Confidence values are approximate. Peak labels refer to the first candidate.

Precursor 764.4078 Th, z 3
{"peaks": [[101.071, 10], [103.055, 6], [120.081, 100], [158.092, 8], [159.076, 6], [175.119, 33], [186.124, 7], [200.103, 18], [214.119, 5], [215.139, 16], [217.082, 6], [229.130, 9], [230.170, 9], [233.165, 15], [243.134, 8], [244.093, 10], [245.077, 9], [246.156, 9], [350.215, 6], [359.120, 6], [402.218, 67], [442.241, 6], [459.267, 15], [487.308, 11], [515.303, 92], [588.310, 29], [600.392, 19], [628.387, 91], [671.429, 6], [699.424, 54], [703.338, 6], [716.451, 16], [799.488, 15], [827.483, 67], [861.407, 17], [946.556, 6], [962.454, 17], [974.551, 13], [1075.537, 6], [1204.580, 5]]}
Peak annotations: y1 175.119, y2 246.156, y4 459.267, y5 588.310, y6 703.338, y8 861.407, y9 962.454, y10 1075.537, y11 1204.580, b2 402.218, b3 515.303, b4 628.387, b5 699.424, b6 827.483, b7 974.551, y1-17 158.092, y2-17 229.130, y4-17 442.241, a3 487.308, a4 600.392, a5 671.429, a6 799.488, a7 946.556, internal TG 159.076, internal NV-28 186.124, internal AQ 200.103, internal NV 214.119, internal IT 215.139, internal TD 217.082, internal IE 243.134, internal EN 244.093, internal DE 245.077, internal DEN 359.120, imm(Q) 101.071, imm(F) 120.081, intact tag 230.170
Putative peptide: (+229.16)-GDLIAQFIEITGTDENVAR - 99%
Modifications: a TMT 6/10/11-plex tag on the N-terminus | Theoretical neutral mass: 2290.2008 Da | Precursor error: +0.3 ppm | Matched intensity: 95% | Cleavages seen: 15 of 18 | From protein: GH01724p (p47, Q7K3Z3) | Residues: 5-23 | Species: Drosophila melanogaster | Precursor neutral mass: 2290.202 Da

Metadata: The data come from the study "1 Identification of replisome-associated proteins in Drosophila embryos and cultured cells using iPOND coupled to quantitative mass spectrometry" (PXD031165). Sample source (organism): Drosophila melanogaster. Sample details: material: whole embryos; time: 3-5 h after egg laying (post-MZT); extract: iPOND streptavidin pull-down of EdU-labelled nascent chromatin; multiplexed conditions: EdU pulse and thymidine chase replicates. Digestion enzyme: trypsin. Fragmentation type: HCD.